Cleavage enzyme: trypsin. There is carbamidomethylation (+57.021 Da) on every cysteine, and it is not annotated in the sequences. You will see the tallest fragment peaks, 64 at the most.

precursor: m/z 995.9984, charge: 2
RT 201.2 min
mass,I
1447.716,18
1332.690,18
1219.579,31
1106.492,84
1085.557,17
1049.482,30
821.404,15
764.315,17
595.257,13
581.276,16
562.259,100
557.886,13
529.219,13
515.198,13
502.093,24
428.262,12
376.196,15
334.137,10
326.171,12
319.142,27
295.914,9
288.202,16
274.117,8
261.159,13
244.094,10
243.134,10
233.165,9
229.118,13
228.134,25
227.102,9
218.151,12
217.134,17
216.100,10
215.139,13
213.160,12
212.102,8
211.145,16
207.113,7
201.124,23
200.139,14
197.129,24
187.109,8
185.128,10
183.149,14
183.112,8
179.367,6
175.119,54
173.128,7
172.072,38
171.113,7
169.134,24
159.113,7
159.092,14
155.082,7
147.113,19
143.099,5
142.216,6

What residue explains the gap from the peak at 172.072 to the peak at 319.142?
A difference of 147.070 is observed; it matches phenylalanine (F), residue mass 147.068.

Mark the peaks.
159.092 imm W
171.113 LG internal
172.072 b2+
175.119 y1+
200.139 IN-CO internal
228.134 IN internal
233.165 FI-CO internal
244.094 GEG internal
261.159 FI internal
319.142 b3+
376.196 y4+
562.259 y6+
764.315 y8+
1049.482 y10+
1106.492 y11+
1219.579 y12+

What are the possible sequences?
  GNFIINLLGVWSDGEGGSR: high, 99%

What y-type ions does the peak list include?
y1, y4, y6, y8, y10, y11 and y12.

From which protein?
Putative preprotein translocase secy subunit (Sec61) (G4VHS1), residues 314 to 332.

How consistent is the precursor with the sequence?
The calculated value is m/z 996.0027, and the resulting error is -4.3 ppm.